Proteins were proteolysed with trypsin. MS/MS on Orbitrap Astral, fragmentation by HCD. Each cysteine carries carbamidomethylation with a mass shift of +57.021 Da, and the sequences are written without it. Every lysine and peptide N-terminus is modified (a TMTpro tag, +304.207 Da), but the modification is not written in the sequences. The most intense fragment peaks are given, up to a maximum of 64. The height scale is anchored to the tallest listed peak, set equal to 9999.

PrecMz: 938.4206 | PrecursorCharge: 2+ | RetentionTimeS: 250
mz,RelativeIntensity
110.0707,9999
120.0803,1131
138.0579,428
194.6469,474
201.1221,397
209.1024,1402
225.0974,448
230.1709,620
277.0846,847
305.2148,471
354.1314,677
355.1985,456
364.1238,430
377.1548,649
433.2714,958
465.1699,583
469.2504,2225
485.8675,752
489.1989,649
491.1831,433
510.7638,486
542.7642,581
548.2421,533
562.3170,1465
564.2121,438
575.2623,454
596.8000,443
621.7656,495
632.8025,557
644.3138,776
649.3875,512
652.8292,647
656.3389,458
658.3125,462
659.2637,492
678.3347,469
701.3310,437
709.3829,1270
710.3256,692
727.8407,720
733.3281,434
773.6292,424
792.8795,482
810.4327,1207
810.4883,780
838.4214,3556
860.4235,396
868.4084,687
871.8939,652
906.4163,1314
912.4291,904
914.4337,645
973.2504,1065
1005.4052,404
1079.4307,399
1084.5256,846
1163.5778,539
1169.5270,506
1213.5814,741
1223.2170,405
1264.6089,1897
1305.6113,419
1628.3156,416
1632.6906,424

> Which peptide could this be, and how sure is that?
QEFEVM[+15.9949]EDHAGTY
How sure: 99%

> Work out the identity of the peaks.
548.2421 (y5); 433.2714 (b1); 562.3170 (b2); 709.3829 (b3); 838.4214 (b4); 1084.5256 (b6); 1213.5814 (b7); 733.3281 (b9(2+)); 810.4327 (a4); 906.4163 (prec-CH4SO(2+)); 110.0707 (imm(H)); 120.0803 (imm(F)); 305.2148 (tag ion)

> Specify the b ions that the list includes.
b1, b2, b3, b4, b6, b7 and b9.

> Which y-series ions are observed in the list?
y5.

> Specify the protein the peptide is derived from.
Microtubule-associated protein tau (MAPT, P10636), residues 6 to 18.

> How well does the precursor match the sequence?
From the calculated m/z, 938.4231, an error of -2.7 ppm follows.